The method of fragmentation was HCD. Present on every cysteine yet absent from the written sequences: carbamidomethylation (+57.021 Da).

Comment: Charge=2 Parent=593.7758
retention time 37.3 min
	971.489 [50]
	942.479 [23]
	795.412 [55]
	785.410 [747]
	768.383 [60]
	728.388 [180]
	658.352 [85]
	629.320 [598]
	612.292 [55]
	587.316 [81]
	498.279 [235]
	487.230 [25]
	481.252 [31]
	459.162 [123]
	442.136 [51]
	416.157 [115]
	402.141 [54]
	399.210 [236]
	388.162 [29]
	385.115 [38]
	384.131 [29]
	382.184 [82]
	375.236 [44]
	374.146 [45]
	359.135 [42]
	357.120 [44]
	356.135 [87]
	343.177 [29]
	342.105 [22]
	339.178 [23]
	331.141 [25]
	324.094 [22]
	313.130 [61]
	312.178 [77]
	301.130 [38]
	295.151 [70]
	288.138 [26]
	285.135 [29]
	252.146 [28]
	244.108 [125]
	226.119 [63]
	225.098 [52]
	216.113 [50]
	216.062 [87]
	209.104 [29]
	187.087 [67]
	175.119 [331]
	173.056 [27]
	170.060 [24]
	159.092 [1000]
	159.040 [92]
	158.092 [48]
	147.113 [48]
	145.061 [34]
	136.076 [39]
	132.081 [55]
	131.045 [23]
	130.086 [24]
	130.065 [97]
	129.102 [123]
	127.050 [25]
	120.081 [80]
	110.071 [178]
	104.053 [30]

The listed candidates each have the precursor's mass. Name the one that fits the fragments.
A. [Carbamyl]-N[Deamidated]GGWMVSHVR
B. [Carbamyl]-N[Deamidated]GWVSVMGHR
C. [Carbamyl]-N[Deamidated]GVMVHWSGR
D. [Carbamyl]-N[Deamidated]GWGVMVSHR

Answer: D

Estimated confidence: 99%
Assigned peaks: [(104.053, "Imm-M"), (110.071, "Imm-H"), (131.045, "a1"), (158.092, "y1-NH3"), (159.040, "b1"), (159.092, "Imm-W"), (175.119, "y1"), (216.062, "b2"), (216.113, "int. GW-CO"), (225.098, "int. SH"), (244.108, "int. GW"), (288.138, "int. GVM"), (295.151, "y2-NH3"), (301.130, "int. GWG"), (312.178, "y2"), (343.177, "int. WGV"), (374.146, "a3"), (382.184, "y3-NH3"), (384.131, "b3-H2O"), (385.115, "b3-NH3"), (399.210, "y3"), (402.141, "b3"), (442.136, "b4-NH3"), (459.162, "b4"), (481.252, "y4-NH3"), (498.279, "y4"), (612.292, "y5-NH3"), (629.320, "y5"), (728.388, "y6"), (768.383, "y7-NH3"), (785.410, "y7"), (971.489, "y8")]